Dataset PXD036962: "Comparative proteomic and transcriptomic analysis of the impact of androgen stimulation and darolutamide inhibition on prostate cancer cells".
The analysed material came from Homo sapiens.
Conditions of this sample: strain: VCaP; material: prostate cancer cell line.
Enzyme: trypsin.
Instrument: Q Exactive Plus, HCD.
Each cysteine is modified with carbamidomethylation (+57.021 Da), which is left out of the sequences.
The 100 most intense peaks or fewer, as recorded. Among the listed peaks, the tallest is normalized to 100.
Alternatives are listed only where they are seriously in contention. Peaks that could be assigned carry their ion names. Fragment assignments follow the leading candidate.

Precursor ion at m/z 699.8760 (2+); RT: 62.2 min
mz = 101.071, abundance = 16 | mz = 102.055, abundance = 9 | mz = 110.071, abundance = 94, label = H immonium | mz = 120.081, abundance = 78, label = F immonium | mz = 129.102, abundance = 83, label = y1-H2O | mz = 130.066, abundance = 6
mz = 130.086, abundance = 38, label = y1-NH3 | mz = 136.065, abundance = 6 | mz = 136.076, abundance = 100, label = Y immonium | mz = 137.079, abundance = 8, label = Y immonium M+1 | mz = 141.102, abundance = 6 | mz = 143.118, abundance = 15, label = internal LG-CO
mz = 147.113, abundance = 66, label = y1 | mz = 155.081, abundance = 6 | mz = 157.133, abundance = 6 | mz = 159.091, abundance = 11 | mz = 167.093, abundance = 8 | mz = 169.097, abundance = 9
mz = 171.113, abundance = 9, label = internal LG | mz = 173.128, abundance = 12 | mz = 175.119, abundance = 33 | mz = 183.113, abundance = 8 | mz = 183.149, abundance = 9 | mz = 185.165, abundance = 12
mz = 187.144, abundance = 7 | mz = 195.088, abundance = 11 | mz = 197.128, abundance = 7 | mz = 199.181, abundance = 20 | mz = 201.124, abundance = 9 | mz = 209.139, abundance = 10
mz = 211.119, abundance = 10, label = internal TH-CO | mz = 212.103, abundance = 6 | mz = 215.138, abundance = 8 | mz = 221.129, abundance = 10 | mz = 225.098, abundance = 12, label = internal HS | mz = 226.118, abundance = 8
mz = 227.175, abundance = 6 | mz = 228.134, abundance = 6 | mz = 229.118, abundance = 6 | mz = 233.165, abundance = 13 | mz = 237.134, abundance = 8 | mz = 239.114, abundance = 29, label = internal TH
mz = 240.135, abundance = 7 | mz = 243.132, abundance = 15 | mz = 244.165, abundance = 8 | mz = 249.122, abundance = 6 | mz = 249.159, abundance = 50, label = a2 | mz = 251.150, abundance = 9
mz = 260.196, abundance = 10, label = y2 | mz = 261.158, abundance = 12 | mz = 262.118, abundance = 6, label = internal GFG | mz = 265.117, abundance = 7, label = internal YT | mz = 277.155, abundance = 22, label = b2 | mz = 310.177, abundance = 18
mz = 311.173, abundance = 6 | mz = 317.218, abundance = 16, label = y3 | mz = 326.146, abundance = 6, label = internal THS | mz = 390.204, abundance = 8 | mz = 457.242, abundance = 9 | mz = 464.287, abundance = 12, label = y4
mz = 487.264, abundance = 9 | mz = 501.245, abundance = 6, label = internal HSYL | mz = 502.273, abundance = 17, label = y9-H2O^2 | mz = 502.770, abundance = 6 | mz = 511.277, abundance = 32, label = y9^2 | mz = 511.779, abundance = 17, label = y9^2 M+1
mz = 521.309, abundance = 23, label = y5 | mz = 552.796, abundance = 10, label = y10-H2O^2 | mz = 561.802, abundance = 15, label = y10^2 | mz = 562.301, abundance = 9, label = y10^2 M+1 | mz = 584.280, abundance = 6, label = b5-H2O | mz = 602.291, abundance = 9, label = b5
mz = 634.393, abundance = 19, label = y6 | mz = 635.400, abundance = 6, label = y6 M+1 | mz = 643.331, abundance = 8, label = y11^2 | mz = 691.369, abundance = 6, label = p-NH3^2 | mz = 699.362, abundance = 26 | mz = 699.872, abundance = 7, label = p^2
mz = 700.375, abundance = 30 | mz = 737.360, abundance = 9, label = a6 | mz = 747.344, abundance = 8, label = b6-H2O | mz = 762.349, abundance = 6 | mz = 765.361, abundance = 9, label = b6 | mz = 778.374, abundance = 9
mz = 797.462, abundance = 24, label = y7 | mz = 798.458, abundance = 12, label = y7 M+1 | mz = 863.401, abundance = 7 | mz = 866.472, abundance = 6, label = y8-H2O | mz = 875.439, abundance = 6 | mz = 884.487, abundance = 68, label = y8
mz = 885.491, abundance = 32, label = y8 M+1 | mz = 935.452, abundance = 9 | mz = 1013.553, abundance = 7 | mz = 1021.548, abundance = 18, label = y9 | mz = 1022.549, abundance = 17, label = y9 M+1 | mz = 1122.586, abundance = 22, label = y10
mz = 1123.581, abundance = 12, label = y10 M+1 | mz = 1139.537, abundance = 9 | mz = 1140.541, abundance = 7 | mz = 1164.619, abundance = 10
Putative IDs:
1. LYTHSYLGFGLK, 0.99
Modifications: none | Chemical formula: C68H99N15O17 | Calculated monoisotopic mass: 1397.7343 Da | Organism: Homo sapiens | Observed mass: 1397.737 Da | Order not fixed by the main ion series: none